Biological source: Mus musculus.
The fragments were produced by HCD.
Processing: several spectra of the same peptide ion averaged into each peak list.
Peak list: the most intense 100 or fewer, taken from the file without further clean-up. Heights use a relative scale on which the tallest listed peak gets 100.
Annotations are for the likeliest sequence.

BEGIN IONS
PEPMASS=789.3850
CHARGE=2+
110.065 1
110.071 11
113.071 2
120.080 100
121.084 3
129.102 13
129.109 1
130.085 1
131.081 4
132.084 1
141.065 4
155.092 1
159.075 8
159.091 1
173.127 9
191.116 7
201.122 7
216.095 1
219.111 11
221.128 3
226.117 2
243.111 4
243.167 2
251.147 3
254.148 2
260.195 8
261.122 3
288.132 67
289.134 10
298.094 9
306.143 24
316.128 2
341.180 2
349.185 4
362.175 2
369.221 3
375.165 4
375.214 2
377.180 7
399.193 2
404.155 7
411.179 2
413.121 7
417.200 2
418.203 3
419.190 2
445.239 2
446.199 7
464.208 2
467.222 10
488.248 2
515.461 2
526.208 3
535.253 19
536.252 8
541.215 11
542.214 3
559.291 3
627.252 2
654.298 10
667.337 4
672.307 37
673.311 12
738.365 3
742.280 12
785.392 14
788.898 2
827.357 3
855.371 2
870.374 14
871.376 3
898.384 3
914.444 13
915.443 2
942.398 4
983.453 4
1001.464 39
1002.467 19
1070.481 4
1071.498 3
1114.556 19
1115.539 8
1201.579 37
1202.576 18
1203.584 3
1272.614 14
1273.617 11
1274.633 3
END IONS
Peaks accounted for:
260.195: y2 +KL
535.253: y4 +C(+57.02)D
672.307: y5 +H
785.392: y6 +L
914.444: y7 +E
1001.464: y8 +S
1114.556: y9 +L
1201.579: y10 +S
1272.614: y11 +A
159.075: b2 +GT
306.143: b3 +F
377.180: b4 +A
464.208: b5 +S
243.167: y2-NH3
654.298: y5-H2O
983.453: y8-H2O
141.065: b2-H2O
288.132: b3-H2O
446.199: b5-H2O
559.291: b6-H2O
131.081: a2
349.185: a4
173.127: int SL-CO
191.116: int FA-CO
201.122: int SL
219.111: int FA
251.147: int LH
298.094: int HC(+57.02)
404.155: int C(+57.02)DK
411.179: int LHC(+57.02)
413.121: int HC(+57.02)D
417.200: int SLSE
467.222: int SELH
526.208: int LHC(+57.02)D
541.215: int HC(+57.02)DK
110.071: imm(H)
120.080: imm(F)
121.084: imm(F) iso1
289.134: b3-H2O iso1
536.252: y4 iso1
542.214: int HC(+57.02)DK iso1
673.311: y5 iso1
915.443: y7 iso1
1002.467: y8 iso1
1202.576: y10 iso1
1203.584: y10 iso2
1273.617: y11 iso1
1274.633: y11 iso2
Top hit: GTFASLSELHC(+57.02)DKL
Posterior probability: 0.99
Modifications: carbamidomethylation on C11; Chemical formula: C68H108N18O23S; Theoretical neutral mass: 1576.7555 Da; Share of listed intensity explained: 83%; Bonds covered: 10 of 13; Stretches of unproven order: G1-T2, C11-D12, K13-L14